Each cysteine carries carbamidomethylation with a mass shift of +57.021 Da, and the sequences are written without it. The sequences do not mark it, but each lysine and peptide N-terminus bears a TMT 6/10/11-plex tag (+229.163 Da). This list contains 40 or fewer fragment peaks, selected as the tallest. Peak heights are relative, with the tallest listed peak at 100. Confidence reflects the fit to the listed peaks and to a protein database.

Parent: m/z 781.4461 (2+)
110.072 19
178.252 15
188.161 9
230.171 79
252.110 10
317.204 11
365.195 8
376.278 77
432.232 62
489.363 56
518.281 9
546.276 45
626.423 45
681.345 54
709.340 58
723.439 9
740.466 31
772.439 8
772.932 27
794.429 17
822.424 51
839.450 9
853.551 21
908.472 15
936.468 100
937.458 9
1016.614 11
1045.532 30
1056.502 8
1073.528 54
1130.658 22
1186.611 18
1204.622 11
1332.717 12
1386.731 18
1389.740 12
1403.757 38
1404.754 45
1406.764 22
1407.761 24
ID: SDNYLNHLK (confidence 0.99)
Molecular formula: C64[13C]8H114N16[15N]2O20 | Error: +7.1 ppm | Cleavages seen: 8 of 8 | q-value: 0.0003 | Precursor neutral mass: 1560.878 Da | Specificity: one end was not made by the enzyme
Peaks accounted for:
* 110.072 = immonium H
* 230.171 = intact tag
* 252.110 = NH internal
* 317.204 = b1
* 365.195 = LNH internal
* 376.278 = y1
* 432.232 = b2
* 489.363 = y2
* 518.281 = a3
* 546.276 = b3
* 626.423 = y3
* 681.345 = a4
* 709.340 = b4
* 723.439 = y4-NH3
* 740.466 = y4
* 772.439 = parent-H2O(2+)
* 772.932 = parent-NH3(2+)
* 794.429 = a5
* 822.424 = b5
* 853.551 = y5
* 908.472 = a6
* 936.468 = b6
* 1016.614 = y6
* 1045.532 = a7
* 1056.502 = b7-NH3
* 1073.528 = b7
* 1130.658 = y7
* 1186.611 = b8

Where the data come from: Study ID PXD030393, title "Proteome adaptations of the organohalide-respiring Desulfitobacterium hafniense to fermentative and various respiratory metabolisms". Taxonomy: Desulfitobacterium hafniense DCB-2. Recorded for this sample: strain: DCB-2; material: cells; extract: OFF-Gel peptide fraction; fraction: 09. Cleavage enzyme: trypsin. These are HCD spectra acquired on Orbitrap Fusion Lumos.